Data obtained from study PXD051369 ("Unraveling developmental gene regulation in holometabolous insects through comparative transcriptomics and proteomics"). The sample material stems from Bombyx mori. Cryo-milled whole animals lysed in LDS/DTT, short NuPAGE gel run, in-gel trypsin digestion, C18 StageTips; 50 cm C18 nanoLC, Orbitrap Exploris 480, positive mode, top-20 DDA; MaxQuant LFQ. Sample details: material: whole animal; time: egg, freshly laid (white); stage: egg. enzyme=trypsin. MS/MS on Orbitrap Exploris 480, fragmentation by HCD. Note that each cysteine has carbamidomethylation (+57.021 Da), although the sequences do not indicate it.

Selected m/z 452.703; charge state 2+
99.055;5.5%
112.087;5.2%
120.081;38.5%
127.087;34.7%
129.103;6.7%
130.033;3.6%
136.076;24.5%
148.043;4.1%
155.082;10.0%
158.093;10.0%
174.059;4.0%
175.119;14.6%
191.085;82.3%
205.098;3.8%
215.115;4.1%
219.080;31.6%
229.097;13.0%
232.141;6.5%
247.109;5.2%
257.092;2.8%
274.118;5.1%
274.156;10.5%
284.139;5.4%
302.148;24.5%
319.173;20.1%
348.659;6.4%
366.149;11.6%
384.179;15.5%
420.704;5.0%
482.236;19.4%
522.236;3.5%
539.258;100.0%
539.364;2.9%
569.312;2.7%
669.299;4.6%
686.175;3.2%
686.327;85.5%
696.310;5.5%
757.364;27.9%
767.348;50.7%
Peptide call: M[Oxidation]AFGYSGR (0.99)
Modifications: oxidation on M1 | Formula: C39H57N11O12S | Monoisotopic mass: 903.3909 Da | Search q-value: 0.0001
Identified fragments:
- R-NH3 immonium, 112.087
- F immonium, 120.081
- Y immonium, 136.076
- b2-CH4SO, 155.082
- y1-NH3, 158.093
- y1, 175.119
- a2, 191.085
- internal FG, 205.098
- y2-NH3, 215.115
- b2, 219.080
- y2, 232.141
- y3-NH3, 302.148
- y3, 319.173
- b3, 366.149
- precursor-CH4SO++, 420.704
- y4, 482.236
- y5-NH3, 522.236
- y5, 539.258
- y6-NH3, 669.299
- y6, 686.327
- y7, 757.364